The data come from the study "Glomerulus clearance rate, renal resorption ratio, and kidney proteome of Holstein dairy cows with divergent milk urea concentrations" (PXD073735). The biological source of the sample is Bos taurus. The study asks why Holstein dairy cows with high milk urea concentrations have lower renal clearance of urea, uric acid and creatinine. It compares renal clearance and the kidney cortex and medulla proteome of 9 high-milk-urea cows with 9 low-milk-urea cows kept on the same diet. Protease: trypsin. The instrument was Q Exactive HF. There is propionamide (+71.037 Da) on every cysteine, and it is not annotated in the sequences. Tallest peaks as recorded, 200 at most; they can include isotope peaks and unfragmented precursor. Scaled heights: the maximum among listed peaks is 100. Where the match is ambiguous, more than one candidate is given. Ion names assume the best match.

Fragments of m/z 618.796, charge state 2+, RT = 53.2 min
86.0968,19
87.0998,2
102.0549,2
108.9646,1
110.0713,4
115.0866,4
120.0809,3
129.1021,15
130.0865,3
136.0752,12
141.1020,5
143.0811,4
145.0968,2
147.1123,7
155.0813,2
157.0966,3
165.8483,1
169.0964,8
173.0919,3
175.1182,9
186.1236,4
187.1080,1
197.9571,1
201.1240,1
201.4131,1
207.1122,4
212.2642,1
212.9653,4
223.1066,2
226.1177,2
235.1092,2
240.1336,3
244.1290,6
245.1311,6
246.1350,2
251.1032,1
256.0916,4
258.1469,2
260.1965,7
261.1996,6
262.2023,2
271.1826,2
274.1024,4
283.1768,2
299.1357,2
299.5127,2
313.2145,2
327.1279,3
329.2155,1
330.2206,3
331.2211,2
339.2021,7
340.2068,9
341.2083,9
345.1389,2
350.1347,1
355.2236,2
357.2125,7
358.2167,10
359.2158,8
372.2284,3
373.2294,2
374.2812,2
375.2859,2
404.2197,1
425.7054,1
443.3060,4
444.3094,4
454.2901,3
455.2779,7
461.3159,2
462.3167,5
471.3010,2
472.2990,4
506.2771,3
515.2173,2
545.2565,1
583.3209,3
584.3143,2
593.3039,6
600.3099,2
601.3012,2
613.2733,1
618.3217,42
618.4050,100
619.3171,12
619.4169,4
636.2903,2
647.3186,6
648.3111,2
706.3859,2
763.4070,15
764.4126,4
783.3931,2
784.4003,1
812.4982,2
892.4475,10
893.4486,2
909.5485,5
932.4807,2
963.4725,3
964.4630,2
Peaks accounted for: 175.12: y1 +R, 593.30: y4 +SW[Dioxidation]L, 706.39: y5 +L, 763.41: y6 +G, 892.45: y7 +E, 274.10: b3 +GDT, 345.14: b4 +A, 256.09: b3-H2O, 327.13: b4-H2O, 86.10: imm L/I, 102.05: imm E, 87.10: imm L/I 13C, 764.41: y6 13C, 893.45: y7 13C
Candidate sequences:
1) GDTAEGLSW[Dioxidation]LR: 85%
2) another sequence or form: 15%
Calculated monoisotopic mass: 1235.5782 Da
Explained intensity: 16%
Backbone bonds with an ion: 6 of 10
Protein: Putative hydroxypyruvate isomerase (HYI, E1BAZ4)
Position in protein: 254-264
Protein's organism: Bos taurus
Order not shown by the fragments: G1-T3, S8-L10